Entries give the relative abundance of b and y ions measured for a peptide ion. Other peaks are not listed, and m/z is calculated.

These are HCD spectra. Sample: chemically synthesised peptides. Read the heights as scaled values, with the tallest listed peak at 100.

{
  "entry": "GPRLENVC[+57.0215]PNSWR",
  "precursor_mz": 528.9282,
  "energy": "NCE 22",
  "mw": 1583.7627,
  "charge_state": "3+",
  "Mz": [926.4512, 918.4250, 819.3566, 766.4206, 667.3522, 659.3260, 612.7932, 562.2732, 553.3093, 516.7376, 512.2557, 463.7293, 459.7162, 448.2303, 424.2667, 410.1819, 383.7140, 361.1983, 334.1797, 330.1666, 311.1826, 277.1583, 175.1190, 155.0815],
  "i": [7, 1, 16, 26, 12, 100, 1, 3, 3, 1, 1, 24, 2, 2, 1, 15, 18, 4, 2, 24, 1, 1, 1, 1],
  "label": ["b8", "y7", "y6", "b7", "b6", "y5", "b11^2+", "y4", "b5", "y8^2+", "b9^2+", "b8^2+", "y7^2+", "y3", "b4", "y6^2+", "b7^2+", "y2", "b6^2+", "y5^2+", "b3", "b5^2+", "y1", "b2"]
}

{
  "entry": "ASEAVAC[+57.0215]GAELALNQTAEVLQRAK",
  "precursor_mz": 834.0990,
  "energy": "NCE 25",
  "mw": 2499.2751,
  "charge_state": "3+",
  "Mz": [1554.8962, 1441.8121, 1370.7750, 1257.6909, 1171.6102, 1143.6481, 1130.5146, 1107.0890, 1071.5704, 1059.4775, 1022.0362, 1015.5895, 986.5176, 946.3935, 914.5418, 906.5023, 877.9916, 842.4730, 817.3509, 777.9517, 746.3138, 721.4097, 714.4621, 689.2923, 685.8912, 629.3491, 615.3937, 572.3276, 529.2617, 508.2984, 458.2245, 422.2560, 374.2510, 359.1561, 357.7347, 288.1190, 218.1499, 159.0764, 147.1128],
  "i": [1, 1, 1, 1, 3, 1, 1, 13, 27, 1, 100, 2, 53, 1, 1, 38, 7, 10, 1, 6, 1, 6, 1, 4, 3, 2, 2, 1, 10, 1, 28, 1, 1, 49, 1, 22, 1, 9, 1],
  "label": ["y14", "y13", "y12", "y11", "y22^2+", "y10", "b12", "y21^2+", "y20^2+", "b11", "y19^2+", "y9", "y18^2+", "b10", "y8", "y17^2+", "y16^2+", "y15^2+", "b9", "y14^2+", "b8", "y13^2+", "y6", "b7", "y12^2+", "y11^2+", "y5", "y10^2+", "b6", "y9^2+", "b5", "y7^2+", "y3", "b4", "y6^2+", "b3", "y2", "b2", "y1"]
}

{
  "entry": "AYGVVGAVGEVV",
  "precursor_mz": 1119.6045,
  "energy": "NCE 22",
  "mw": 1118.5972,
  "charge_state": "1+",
  "Mz": [1048.5674, 1002.5255, 903.4570, 828.4825, 774.4145, 729.4141, 717.3930, 630.3457, 618.3246, 573.3243, 547.2875, 502.2871, 490.2660, 403.2187, 391.1976, 292.1292, 217.1547],
  "i": [1, 100, 79, 2, 18, 19, 94, 31, 60, 9, 8, 9, 12, 2, 7, 1, 1],
  "label": ["y11", "b11", "b10", "y9", "b9", "y8", "b8", "y7", "b7", "y6", "b6", "y5", "b5", "y4", "b4", "b3", "y2"]
}

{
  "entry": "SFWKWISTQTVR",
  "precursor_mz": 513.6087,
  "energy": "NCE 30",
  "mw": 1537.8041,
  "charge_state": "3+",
  "Mz": [990.5367, 848.4454, 804.4574, 735.3613, 691.3734, 652.8591, 604.3413, 559.8195, 549.2820, 503.2936, 421.1870, 375.2350, 302.6743, 274.1874, 252.1505, 235.1077, 175.1190],
  "i": [84, 5, 36, 34, 100, 39, 52, 24, 11, 56, 12, 52, 5, 6, 3, 37, 21],
  "label": ["y8", "b6", "y7", "b5", "y6", "y10^2+", "y5", "y9^2+", "b4", "y4", "b3", "y3", "y5^2+", "y2", "y4^2+", "b2", "y1"]
}

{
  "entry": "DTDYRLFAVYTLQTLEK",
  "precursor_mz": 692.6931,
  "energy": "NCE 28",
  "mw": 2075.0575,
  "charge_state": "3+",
  "Mz": [1458.7263, 1345.6423, 1244.5946, 1165.6464, 1094.6093, 1081.5312, 995.5408, 982.4629, 930.4987, 911.4258, 872.9852, 844.4199, 832.4775, 791.4536, 764.3574, 731.4298, 713.4030, 673.3248, 651.2733, 622.8010, 618.3457, 547.8082, 541.2693, 498.2740, 495.1722, 491.7351, 490.2871, 456.2165, 416.7424, 389.2395, 382.6823, 366.2185, 332.1089, 276.1554, 217.0819, 147.1128],
  "i": [1, 4, 13, 7, 12, 88, 84, 100, 21, 19, 9, 2, 97, 2, 14, 62, 3, 9, 5, 4, 45, 2, 15, 20, 1, 36, 26, 7, 6, 9, 2, 4, 3, 10, 11, 12],
  "label": ["b12", "b11", "b10", "y10", "y9", "b9", "y8", "b8", "y15^2+", "b7", "y14^2+", "b14^2+", "y7", "y13^2+", "b6", "y6", "y12^2+", "b11^2+", "b5", "b10^2+", "y5", "y9^2+", "b9^2+", "y8^2+", "b4", "b8^2+", "y4", "b7^2+", "y7^2+", "y3", "b6^2+", "y6^2+", "b3", "y2", "b2", "y1"]
}

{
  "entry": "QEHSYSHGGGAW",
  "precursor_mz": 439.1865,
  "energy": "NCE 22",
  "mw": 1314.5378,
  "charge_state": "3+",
  "Mz": [869.3536, 732.2947, 594.2469, 556.2312, 529.7256, 520.7126, 492.2019, 482.1994, 463.6912, 461.1961, 435.1805, 395.1674, 276.1343, 258.1085, 205.0972],
  "i": [1, 1, 3, 100, 1, 22, 2, 1, 1, 1, 2, 1, 2, 1, 34],
  "label": ["b7", "b6", "y11^2+", "b11^2+", "y10^2+", "b10^2+", "b9^2+", "b4", "b8^2+", "y9^2+", "b7^2+", "b3", "y2", "b2", "y1"]
}

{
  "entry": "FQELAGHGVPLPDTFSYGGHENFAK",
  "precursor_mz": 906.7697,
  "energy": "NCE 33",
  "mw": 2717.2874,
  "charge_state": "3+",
  "Mz": [1779.8336, 1569.6969, 1472.6440, 1361.6848, 1357.6172, 1256.5695, 1149.6051, 1109.5011, 1022.4690, 939.4683, 890.4205, 859.4057, 840.3999, 802.3842, 785.3521, 783.3784, 745.3628, 679.3122, 646.3195, 628.7884, 608.3038, 589.2980, 575.3062, 555.2542, 511.7382, 479.2613, 470.2378, 430.2065, 420.7036, 405.1768, 401.6957, 373.1850, 365.2183, 276.1343, 240.1343, 218.1499, 183.1128, 147.1128],
  "i": [11, 21, 8, 7, 15, 18, 53, 51, 39, 100, 5, 55, 37, 19, 34, 16, 9, 5, 10, 10, 16, 4, 7, 12, 10, 20, 11, 9, 5, 21, 4, 6, 7, 44, 5, 19, 5, 24],
  "label": ["y16", "y14", "y13", "b13", "y12", "y11", "b11", "y10", "y9", "b9", "y16^2+", "y8", "b8", "y7", "y14^2+", "b7", "y6", "y12^2+", "b6", "y11^2+", "y5", "b5", "b11^2+", "y10^2+", "y9^2+", "y4", "b9^2+", "y8^2+", "b8^2+", "b3", "y7^2+", "y6^2+", "y3", "b2", "y4^2+", "y2", "y3^2+", "y1"]
}

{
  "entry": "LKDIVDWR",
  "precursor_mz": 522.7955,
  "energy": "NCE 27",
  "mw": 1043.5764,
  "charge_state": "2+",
  "Mz": [931.4996, 870.4720, 803.4046, 688.3777, 684.3926, 575.2936, 569.3657, 476.2252, 470.2973, 466.2534, 361.1983, 357.2133, 242.1863, 175.1190],
  "i": [3, 1, 100, 17, 19, 16, 3, 8, 5, 29, 57, 11, 21, 2],
  "label": ["y7", "b7", "y6", "y5", "b6", "y4", "b5", "y3", "b4", "y7^2+", "y2", "b3", "b2", "y1"]
}